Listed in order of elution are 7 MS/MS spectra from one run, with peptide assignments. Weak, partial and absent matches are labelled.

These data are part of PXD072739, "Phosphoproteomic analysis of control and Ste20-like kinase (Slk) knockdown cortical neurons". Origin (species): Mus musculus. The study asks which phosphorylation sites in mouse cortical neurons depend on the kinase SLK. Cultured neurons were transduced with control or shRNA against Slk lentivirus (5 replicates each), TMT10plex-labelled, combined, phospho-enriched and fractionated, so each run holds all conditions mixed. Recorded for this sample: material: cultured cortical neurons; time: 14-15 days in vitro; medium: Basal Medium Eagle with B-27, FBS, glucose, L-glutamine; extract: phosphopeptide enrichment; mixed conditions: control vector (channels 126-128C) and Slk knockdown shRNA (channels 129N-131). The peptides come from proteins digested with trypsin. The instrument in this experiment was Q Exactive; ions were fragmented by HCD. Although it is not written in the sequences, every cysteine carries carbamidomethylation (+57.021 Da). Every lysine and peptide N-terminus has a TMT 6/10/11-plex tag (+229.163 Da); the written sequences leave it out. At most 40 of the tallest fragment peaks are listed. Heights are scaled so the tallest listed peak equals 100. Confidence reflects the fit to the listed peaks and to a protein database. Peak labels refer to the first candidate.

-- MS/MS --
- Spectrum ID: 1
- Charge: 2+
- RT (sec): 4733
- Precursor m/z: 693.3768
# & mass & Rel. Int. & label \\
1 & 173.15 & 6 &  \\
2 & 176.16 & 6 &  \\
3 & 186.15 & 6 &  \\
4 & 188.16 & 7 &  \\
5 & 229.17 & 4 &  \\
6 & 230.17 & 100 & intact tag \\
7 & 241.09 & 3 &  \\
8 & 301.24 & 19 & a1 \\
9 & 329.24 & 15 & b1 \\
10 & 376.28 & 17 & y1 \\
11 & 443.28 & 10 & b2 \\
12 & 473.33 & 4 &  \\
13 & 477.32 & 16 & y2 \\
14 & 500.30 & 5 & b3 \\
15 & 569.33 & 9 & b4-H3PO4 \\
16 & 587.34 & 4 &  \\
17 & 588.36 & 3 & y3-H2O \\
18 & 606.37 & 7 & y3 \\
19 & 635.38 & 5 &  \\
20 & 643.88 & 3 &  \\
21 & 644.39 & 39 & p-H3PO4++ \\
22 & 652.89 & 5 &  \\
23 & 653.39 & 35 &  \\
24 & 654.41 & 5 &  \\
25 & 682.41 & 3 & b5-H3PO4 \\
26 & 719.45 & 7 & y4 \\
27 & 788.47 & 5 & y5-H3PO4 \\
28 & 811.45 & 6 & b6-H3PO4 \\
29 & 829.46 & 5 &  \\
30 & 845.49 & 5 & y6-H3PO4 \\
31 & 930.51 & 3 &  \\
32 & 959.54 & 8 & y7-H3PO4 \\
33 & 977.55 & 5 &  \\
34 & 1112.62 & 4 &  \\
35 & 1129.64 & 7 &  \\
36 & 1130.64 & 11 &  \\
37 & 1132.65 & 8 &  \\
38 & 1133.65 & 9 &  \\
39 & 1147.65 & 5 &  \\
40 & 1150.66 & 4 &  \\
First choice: VNGS(+79.97)LETK - confident, 99%
Error: +1.6 ppm

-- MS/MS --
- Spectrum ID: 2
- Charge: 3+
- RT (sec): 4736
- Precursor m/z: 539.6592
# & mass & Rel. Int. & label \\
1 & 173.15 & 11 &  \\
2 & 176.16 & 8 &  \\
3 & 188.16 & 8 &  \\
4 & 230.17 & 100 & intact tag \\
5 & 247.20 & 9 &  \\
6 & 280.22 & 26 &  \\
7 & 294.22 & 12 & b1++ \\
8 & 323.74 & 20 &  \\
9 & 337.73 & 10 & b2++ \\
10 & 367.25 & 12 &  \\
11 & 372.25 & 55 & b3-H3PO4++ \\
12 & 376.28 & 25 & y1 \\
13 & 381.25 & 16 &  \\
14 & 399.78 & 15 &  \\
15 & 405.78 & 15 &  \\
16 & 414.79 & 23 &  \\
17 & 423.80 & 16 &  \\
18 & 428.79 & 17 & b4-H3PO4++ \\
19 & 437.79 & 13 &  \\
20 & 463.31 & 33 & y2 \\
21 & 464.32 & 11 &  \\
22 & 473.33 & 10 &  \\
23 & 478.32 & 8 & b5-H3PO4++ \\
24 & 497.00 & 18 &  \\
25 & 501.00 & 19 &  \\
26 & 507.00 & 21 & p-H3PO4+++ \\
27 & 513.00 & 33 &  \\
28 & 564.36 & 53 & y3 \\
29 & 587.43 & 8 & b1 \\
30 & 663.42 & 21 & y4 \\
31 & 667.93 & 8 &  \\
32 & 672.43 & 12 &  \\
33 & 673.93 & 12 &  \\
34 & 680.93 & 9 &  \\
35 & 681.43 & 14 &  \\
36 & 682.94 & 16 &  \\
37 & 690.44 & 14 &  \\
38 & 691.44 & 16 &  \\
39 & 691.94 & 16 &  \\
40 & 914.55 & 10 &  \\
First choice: KSS(+79.97)LVTSK - fairly confident, 95%
Error: +2.4 ppm

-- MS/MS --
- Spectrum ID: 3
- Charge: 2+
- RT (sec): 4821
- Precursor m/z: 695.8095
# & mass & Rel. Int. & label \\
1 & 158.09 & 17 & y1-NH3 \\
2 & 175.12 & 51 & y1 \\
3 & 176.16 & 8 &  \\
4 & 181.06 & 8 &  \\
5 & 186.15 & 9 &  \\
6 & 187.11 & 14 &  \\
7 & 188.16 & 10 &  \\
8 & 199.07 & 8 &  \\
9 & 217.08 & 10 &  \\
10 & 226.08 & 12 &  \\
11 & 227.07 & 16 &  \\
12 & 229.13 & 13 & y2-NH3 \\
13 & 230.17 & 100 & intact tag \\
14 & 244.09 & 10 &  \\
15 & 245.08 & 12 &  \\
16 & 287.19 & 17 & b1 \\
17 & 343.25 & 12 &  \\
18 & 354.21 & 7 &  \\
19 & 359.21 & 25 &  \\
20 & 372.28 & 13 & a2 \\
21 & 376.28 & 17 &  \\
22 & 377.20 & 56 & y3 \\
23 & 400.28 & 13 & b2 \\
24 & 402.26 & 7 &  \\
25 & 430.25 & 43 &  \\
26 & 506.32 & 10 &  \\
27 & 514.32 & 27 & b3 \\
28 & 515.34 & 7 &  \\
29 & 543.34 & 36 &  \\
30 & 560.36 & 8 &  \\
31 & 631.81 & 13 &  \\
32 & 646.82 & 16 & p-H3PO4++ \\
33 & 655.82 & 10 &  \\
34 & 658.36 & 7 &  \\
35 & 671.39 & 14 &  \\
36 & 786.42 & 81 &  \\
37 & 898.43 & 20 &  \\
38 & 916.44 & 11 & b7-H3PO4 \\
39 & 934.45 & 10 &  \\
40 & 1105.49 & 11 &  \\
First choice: GLNS(+79.97)SMDMAR - tentative, 55%; or GLNSS(+79.97)MDMAR - tentative, 45%
Too few site-determining ions to place the modification firmly.

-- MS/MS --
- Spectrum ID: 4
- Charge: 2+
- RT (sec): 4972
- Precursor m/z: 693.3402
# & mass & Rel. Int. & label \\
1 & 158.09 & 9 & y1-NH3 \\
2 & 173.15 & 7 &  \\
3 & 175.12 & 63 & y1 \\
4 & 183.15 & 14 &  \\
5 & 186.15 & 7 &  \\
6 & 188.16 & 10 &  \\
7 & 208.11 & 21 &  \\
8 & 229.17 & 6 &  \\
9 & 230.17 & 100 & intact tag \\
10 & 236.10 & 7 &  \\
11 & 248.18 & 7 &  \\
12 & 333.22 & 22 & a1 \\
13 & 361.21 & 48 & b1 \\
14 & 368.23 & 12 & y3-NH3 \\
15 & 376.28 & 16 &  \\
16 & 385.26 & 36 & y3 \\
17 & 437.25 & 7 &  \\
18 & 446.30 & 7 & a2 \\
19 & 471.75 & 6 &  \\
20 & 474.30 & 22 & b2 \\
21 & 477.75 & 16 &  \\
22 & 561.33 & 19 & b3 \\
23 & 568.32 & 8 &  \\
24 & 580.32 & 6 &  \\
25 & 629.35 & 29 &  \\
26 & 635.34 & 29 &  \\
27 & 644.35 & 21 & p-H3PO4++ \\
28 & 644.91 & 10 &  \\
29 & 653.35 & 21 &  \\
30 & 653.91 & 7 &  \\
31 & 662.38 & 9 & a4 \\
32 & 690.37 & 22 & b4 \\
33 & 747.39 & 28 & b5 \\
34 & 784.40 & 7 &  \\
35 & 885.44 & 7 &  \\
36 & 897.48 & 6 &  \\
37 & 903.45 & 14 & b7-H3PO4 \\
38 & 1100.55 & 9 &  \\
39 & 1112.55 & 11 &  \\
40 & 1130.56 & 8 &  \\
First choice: MISEGSS(+79.97)PIR - fairly confident, 95%
Error: +2.4 ppm

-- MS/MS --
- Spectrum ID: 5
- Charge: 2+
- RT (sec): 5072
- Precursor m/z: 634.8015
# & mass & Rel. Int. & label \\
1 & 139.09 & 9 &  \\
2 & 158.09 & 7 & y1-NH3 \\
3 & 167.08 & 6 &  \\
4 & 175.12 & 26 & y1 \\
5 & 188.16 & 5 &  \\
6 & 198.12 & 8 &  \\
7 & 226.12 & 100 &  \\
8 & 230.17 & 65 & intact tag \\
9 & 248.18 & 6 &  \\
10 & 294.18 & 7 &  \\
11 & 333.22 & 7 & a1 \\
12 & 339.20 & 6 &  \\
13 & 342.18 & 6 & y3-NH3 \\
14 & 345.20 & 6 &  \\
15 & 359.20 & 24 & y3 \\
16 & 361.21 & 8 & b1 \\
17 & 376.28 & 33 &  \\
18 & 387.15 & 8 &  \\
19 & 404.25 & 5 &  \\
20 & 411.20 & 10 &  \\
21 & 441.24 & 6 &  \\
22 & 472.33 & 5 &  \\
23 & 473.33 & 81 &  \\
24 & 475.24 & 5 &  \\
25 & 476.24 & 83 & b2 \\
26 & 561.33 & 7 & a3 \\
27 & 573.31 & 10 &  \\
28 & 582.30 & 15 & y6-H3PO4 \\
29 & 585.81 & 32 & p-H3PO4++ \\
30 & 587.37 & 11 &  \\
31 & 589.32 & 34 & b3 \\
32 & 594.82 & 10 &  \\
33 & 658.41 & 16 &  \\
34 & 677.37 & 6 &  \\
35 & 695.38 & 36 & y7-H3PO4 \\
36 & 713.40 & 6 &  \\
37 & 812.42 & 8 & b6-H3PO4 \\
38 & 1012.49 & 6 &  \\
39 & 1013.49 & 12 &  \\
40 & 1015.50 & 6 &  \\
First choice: MDLPGS(+79.97)PSR - confident, 99%
Error: +3.9 ppm

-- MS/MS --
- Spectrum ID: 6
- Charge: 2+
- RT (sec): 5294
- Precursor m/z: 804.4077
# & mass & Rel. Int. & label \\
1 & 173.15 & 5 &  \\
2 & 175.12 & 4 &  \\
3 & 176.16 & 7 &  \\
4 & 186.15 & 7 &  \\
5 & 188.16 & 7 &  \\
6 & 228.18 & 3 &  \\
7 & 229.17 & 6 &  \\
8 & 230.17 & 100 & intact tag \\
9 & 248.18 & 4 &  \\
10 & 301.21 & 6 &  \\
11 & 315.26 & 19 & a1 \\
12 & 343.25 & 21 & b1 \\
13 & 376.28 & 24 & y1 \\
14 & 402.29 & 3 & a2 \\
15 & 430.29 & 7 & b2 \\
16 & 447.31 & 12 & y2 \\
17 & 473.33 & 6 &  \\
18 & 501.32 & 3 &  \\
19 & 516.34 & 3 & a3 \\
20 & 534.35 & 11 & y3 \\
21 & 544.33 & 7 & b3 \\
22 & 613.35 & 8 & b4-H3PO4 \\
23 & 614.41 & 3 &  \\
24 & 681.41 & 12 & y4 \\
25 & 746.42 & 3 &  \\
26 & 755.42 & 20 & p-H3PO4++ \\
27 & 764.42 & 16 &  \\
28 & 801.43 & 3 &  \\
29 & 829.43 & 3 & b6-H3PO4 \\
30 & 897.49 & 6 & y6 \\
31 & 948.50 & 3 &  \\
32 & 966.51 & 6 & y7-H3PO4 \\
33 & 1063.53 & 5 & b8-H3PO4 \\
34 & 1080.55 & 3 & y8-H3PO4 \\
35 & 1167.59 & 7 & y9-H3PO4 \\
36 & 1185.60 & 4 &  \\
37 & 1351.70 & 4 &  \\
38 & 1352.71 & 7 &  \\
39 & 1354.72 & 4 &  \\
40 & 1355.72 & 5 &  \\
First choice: ISNS(+79.97)SEFSAK - fairly confident, 95%
Error: -0.1 ppm

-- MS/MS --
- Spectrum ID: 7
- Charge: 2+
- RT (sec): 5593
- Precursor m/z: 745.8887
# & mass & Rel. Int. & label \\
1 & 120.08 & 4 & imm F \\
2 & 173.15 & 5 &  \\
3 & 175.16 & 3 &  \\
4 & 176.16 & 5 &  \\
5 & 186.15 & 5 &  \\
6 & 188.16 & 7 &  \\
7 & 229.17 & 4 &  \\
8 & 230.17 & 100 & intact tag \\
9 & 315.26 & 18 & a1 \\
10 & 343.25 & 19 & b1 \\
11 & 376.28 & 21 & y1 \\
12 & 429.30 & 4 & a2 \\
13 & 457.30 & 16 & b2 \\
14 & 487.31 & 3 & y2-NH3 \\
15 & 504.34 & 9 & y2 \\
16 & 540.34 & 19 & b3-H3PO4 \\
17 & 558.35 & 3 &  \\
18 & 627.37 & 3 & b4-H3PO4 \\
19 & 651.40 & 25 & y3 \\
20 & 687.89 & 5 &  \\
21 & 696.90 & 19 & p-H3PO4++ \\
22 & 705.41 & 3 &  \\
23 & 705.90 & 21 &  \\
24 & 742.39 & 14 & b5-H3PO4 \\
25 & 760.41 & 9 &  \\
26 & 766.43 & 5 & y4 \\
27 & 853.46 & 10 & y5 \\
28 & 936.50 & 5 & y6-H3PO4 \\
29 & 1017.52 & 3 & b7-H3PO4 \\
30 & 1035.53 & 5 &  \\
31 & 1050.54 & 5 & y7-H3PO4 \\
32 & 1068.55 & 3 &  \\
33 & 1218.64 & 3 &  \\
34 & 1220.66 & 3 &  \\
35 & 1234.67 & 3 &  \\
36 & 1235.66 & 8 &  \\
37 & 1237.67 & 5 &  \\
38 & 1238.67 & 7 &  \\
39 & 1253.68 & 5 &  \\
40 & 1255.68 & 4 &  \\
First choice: LNT(+79.97)SDFQK - leaning, 70%; or LNTS(+79.97)DFQK - doubtful, 30%
Too few site-determining ions to place the modification firmly.